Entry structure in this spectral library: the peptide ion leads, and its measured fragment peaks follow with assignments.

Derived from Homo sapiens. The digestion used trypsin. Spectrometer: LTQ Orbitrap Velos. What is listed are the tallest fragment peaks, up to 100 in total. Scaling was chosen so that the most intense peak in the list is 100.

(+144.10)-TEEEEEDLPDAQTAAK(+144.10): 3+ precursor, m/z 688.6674
102.055	7	Imm-E
145.108	13	cleaved tag
175.119	6	?
185.092	16	internal-PD-CO
200.103	6	internal-AQ
213.087	85	internal-PD
218.163	3	a_1
227.066	10	internal-ED-H2O
228.182	4	?
230.113	4	internal-QT
238.119	4	?
241.082	8	internal-EE-H2O
245.077	10	internal-ED
246.157	7	b_1
256.128	3	?
258.193	3	?
259.093	5	internal-EE
266.114	5	?
283.140	12	internal-AQT-H2O
284.124	47	internal-PDA
291.215	67	y_1
301.151	18	internal-AQT
313.692	3	?
322.696	7	y_5-H2O 2+
327.215	3	?
349.702	4	?
356.109	6	internal-EED-H2O
358.215	4	y_6-H2O 2+
362.252	86	y_2
367.159	3	?
374.117	3	internal-EED
375.200	14	b_2
384.188	5	?
388.267	5	?
394.172	7	?
398.253	4	?
412.183	27	internal-PDAQ
418.768	3	?
429.089	7	?
433.290	77	y_3
444.254	7	?
444.583	11	?
455.251	3	?
455.744	6	?
464.255	19	y_8-H2O 2+
473.259	35	y_8 2+
476.248	3	a_3
477.207	3	?
495.221	10	?
504.243	32	b_3
513.228	5	internal-PDAQT
516.328	7	y_4-H2O
527.295	3	?
534.337	100	y_4
549.847	7	?
558.852	4	?
566.250	3	?
571.300	5	?
571.798	6	?
586.799	3	?
592.851	7	?
601.852	6	?
605.290	5	a_4
615.274	3	b_4-H2O
616.844	6	?
626.378	3	?
627.362	9	?
628.849	3	?
629.344	8	?
629.844	11	?
633.285	49	b_4
637.360	3	?
637.855	66	?
638.356	92	?
639.346	18	?
639.839	39	?
644.386	10	y_5-H2O
645.371	22	y_5-NH3
648.843	3	?
661.402	3	?
662.398	23	y_5
686.896	5	?
698.394	5	?
715.423	10	y_6-H2O
716.411	5	y_6-NH3
733.433	29	y_6
744.318	6	b_5-H2O
752.382	3	?
762.328	55	b_5
830.448	6	y_7-H2O
831.442	6	y_7-NH3
848.459	19	y_7
873.357	3	b_6-H2O
891.371	18	b_6
927.504	8	y_8-H2O
928.496	4	y_8-H2O isotope
945.511	30	y_8
988.386	5	b_7-H2O
1006.397	53	b_7
1119.478	13	b_8
ID confidence: 99%

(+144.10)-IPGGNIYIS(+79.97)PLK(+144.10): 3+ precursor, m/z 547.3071
111.044	5	?
113.059	2	?
119.049	2	?
131.070	2	?
133.086	53	?
135.090	3	?
136.076	69	Imm-Y
137.060	5	?
139.087	2	?
145.108	15	cleaved tag
151.096	3	?
155.071	7	?
167.081	7	?
175.097	4	?
175.120	2	?
177.112	10	?
183.113	3	?
183.150	3	?
195.077	4	?
195.123	5	?
199.096	4	?
212.103	2	internal-PGG
228.184	2	?
230.199	7	a_1
234.158	2	?
239.148	3	?
241.167	2	?
243.124	4	?
249.160	5	?
250.173	4	?
251.180	16	y_3 2+
258.194	14	b_1
272.174	2	?
280.167	7	?
281.090	3	internal-IS(+79.97)
281.124	2	?
285.691	18	y_4-H3PO4 2+
287.149	4	?
289.213	2	?
291.216	57	y_1
292.170	3	?
298.152	4	?
299.688	7	?
309.120	3	?
326.146	44	internal-PGGN
326.197	2	?
331.175	2	?
333.720	3	?
342.233	17	y_5-H3PO4 2+
346.175	5	?
362.255	5	?
394.208	5	?
402.288	2	?
404.300	28	y_2
411.235	14	?
412.269	4	b_3
414.282	3	?
422.203	13	?
423.761	3	y_6-H3PO4 2+
429.089	23	?
439.231	17	internal-PGGNI
446.246	3	?
449.281	2	?
460.297	2	?
460.794	29	?
469.291	8	b_4
497.776	2	?
498.276	3	?
501.352	45	y_3
550.329	3	?
552.365	6	?
553.350	3	?
555.342	3	a_5
557.274	7	?
568.364	3	?
570.374	37	y_4-H3PO4
574.297	5	?
580.360	3	?
581.329	3	?
582.336	4	?
583.333	100	b_5
585.269	4	?
587.335	2	?
596.370	2	?
597.365	2	?
598.369	50	?
602.295	5	internal-PGGNIY
629.414	3	?
642.879	3	y_11-H3PO4 2+
650.340	5	y_4-H2O
668.422	11	a_6
681.446	2	?
682.447	2	?
683.459	36	y_5-H3PO4
694.413	2	?
696.417	51	b_6
776.474	4	?
831.482	2	a_7
846.523	15	y_6-H3PO4
859.478	7	b_7
ID confidence: 99%

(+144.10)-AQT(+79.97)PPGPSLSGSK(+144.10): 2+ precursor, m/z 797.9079
110.071	4	?
126.055	2	?
145.107	18	cleaved tag
153.102	3	?
155.081	2	internal-PG
157.098	1	internal-PS-CO
163.119	2	?
165.066	3	?
167.082	2	internal-PS-H2O
170.045	5	?
175.119	4	?
181.097	7	?
183.150	2	?
185.092	2	internal-PS
187.071	2	?
188.056	2	?
188.152	9	a_1
195.076	2	?
195.114	2	internal-PP
198.087	2	?
209.093	4	?
212.103	2	?
216.147	18	b_1
224.103	2	internal-GPS-H2O
227.104	2	?
228.183	5	?
233.174	1	?
242.113	1	internal-GPS
246.194	2	?
252.134	2	internal-PPG
264.135	7	?
274.188	4	y_1-NH3
278.150	6	?
280.166	2	?
284.086	1	?
291.215	30	y_1
292.130	4	?
298.104	2	?
301.114	2	?
301.200	3	?
309.157	1	?
316.211	4	a_2
321.156	3	?
344.205	10	b_2
356.242	20	?
378.248	7	y_2
384.237	14	?
388.268	10	?
399.249	2	?
402.245	3	?
409.232	3	?
410.211	2	?
417.259	2	y_3-H2O
418.207	3	?
420.258	4	?
424.255	2	?
425.238	5	?
427.243	100	b_3-H3PO4
429.089	5	?
434.240	2	?
435.270	13	y_3
436.231	2	?
444.260	53	?
444.549	3	?
457.290	2	?
481.289	3	?
485.283	1	?
487.273	2	y_9 2+
491.296	5	?
496.302	2	?
502.312	3	?
503.301	2	?
504.294	4	y_4-H2O
521.309	4	?
522.302	24	y_4
524.297	3	b_4-H3PO4
531.293	2	?
535.802	9	y_10 2+
566.379	8	?
572.315	2	?
574.336	2	?
592.342	4	?
594.375	5	?
635.385	7	y_5
667.431	3	?
677.412	11	?
695.424	2	?
701.355	2	?
722.419	4	y_6
747.929	2	?
748.426	3	?
800.428	3	?
801.450	2	?
818.442	4	?
819.470	12	y_7
858.485	2	y_8-H2O
876.493	12	y_8
955.543	1	y_9-H2O
973.542	11	y_9
1070.595	4	y_10
ID confidence: 99%

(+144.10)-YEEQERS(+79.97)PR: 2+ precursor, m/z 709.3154
112.087	13	Imm-R-NH3
139.087	2	?
140.082	5	?
145.108	25	cleaved tag
157.108	5	y_1-H2O
158.093	6	y_1-NH3
167.081	2	?
175.119	48	y_1
181.108	4	?
185.103	3	?
194.129	2	?
195.113	2	?
198.135	9	?
212.140	11	?
213.124	2	?
240.098	3	internal-EQ-H2O
241.083	3	?
254.162	8	y_2-H2O
255.146	12	y_2-NH3
258.108	2	internal-EQ
272.172	100	y_2
280.178	10	a_1
281.163	2	?
299.171	2	?
308.173	17	b_1
323.183	2	?
324.167	4	?
341.194	9	y_3-H3PO4
359.204	4	?
369.141	2	?
409.221	5	a_2
420.236	2	?
437.217	12	b_2
438.212	2	?
442.223	5	y_7-H3PO4 2+
444.539	2	?
445.763	4	?
455.273	7	?
480.269	5	?
490.235	5	b_6 2+
497.295	6	y_4-H3PO4
498.281	2	?
515.305	3	?
519.752	3	?
524.744	3	b_7-H3PO4 2+
525.244	3	b_7-H3PO4 2+ isotope
533.752	3	?
538.264	5	a_3
543.253	2	internal-EQER
566.257	22	b_3
582.278	5	?
583.285	6	?
584.327	3	?
591.292	2	?
609.318	3	?
612.271	3	?
626.339	3	y_5-H3PO4
630.313	7	?
639.318	9	?
643.302	3	?
651.328	2	?
651.815	11	?
660.327	21	parent-H3PO4 2+
666.321	3	a_4
669.334	16	?
672.299	2	?
676.301	2	b_4-H2O
694.312	15	b_4
712.375	6	?
727.339	3	?
737.371	4	?
741.313	2	?
754.398	3	y_6-H3PO4
755.387	2	?
795.365	2	a_5
822.373	2	?
823.355	8	b_5
835.359	4	?
840.387	3	?
841.415	6	?
856.381	2	?
866.413	5	?
883.438	3	y_7-H3PO4
884.430	3	y_7-H3PO4 isotope
904.379	2	?
952.448	4	?
970.460	5	?
979.457	3	b_6
995.454	3	?
1019.445	2	?
1048.485	2	b_7-H3PO4
1115.514	5	?
1133.524	11	?
1141.498	2	?
1158.518	7	?
1162.551	2	?
1163.549	3	?
1175.547	4	?
1176.538	5	?
1180.571	6	?
ID confidence: 99%

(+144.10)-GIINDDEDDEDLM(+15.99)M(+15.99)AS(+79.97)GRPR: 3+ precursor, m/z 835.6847
145.108	4	cleaved tag
174.136	9	a_1
175.119	16	y_1
202.131	32	b_1
243.151	20	y_4 2+
245.077	7	?
255.145	4	y_2-NH3
270.157	5	?
272.172	57	y_2
277.662	7	y_5-H3PO4 2+
287.220	26	a_2
290.652	7	?
291.215	7	?
313.181	9	y_6-H3PO4 2+
315.215	57	b_2
354.699	5	?
360.103	7	internal-DDE
361.184	5	?
386.697	4	y_7-H3PO4 2+
396.217	4	?
400.303	12	a_3
428.220	5	?
428.300	38	b_3
429.088	23	?
444.241	13	?
444.307	8	?
444.564	7	?
452.759	27	?
475.130	3	internal-DDED
475.753	4	?
483.778	4	?
484.286	8	?
484.758	32	?
485.253	15	?
485.307	6	?
510.273	5	?
516.758	14	y_9-H3PO4 2+
537.289	6	?
542.340	20	b_4
542.773	4	?
554.319	5	y_5-H3PO4
574.795	13	?
597.789	4	?
606.793	21	?
608.331	9	?
625.354	8	y_6-H3PO4
632.310	11	?
638.792	7	y_11-H3PO4 2+
657.369	25	b_5
664.309	16	?
689.823	4	?
691.367	10	?
696.307	5	y_12-H3PO4 2+
708.392	9	?
721.819	4	?
722.309	4	?
750.355	4	?
751.690	7	?
754.347	16	?
754.839	6	?
760.042	4	?
760.361	90	?
766.697	5	?
772.024	5	?
772.396	25	b_6
775.691	13	?
776.887	10	?
777.000	4	?
778.418	4	?
781.374	4	?
781.693	100	?
785.395	54	?
785.896	72	?
786.806	4	?
786.922	5	?
787.354	3	?
787.698	4	?
791.435	4	?
794.400	7	?
797.021	3	?
797.352	7	?
803.026	26	parent-H3PO4 3+
811.857	10	?
838.403	5	?
843.852	11	?
869.375	4	?
901.449	8	?
926.387	10	?
949.885	4	?
958.384	5	?
958.891	8	?
982.935	5	?
1016.462	5	b_8
1067.979	5	?
1099.983	5	?
1131.482	7	?
1210.601	4	?
1260.541	4	b_10
1298.620	6	?
1375.562	16	b_11
ID confidence: 99%

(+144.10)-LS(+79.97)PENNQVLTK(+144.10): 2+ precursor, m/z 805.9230
139.086	5	?
145.108	63	cleaved tag
158.093	2	?
167.082	18	?
169.097	4	?
175.119	11	?
188.150	3	?
195.076	7	?
198.642	2	?
199.108	5	internal-PE-CO
210.124	11	?
213.086	5	?
216.144	3	?
221.091	3	?
226.082	3	?
227.102	6	internal-PE
228.183	7	?
229.093	4	internal-NN
230.198	24	a_1
232.140	3	?
238.118	6	?
242.156	11	?
243.109	7	internal-NQ
246.192	5	?
255.144	2	?
258.193	49	b_1
272.173	5	?
282.108	17	?
291.215	68	y_1
296.126	4	?
308.124	4	?
310.102	3	?
323.102	3	?
325.153	5	?
325.213	5	?
327.216	100	b_2-H3PO4
328.114	2	?
340.125	5	?
341.149	3	internal-PEN
345.225	8	?
348.236	3	?
351.167	3	?
353.149	3	?
357.151	6	internal-NNQ
374.252	4	y_2-H2O
379.162	15	?
380.087	8	?
392.263	51	y_2
396.273	5	?
402.252	3	?
404.189	3	?
422.204	10	?
424.269	9	b_3-H3PO4
429.089	23	?
438.198	2	?
444.201	26	?
444.253	11	?
444.322	4	?
444.540	44	?
450.199	12	?
451.195	3	?
455.188	7	internal-PENN
470.272	11	?
472.213	4	?
487.334	5	y_3-H2O
505.347	43	y_3
520.182	7	?
525.316	3	?
539.295	27	?
549.193	2	?
553.311	8	b_4-H3PO4
566.221	5	?
583.245	6	internal-PENNQ
589.252	7	?
604.417	16	y_4
635.242	2	?
636.351	13	?
637.278	3	?
651.290	5	b_4
655.296	2	?
667.358	11	b_5-H3PO4
684.379	2	?
715.449	5	y_5-NH3
718.298	4	?
719.311	2	?
732.479	4	y_5
733.407	4	?
748.418	4	?
756.937	8	parent-H3PO4 2+
764.380	2	?
765.331	3	b_5
781.397	12	b_6-H3PO4
798.430	4	?
846.516	3	y_6
847.471	2	?
892.431	5	?
909.454	10	b_7-H3PO4
1008.530	4	b_8-H3PO4
1186.667	3	y_9
1351.761	2	?
ID confidence: 99%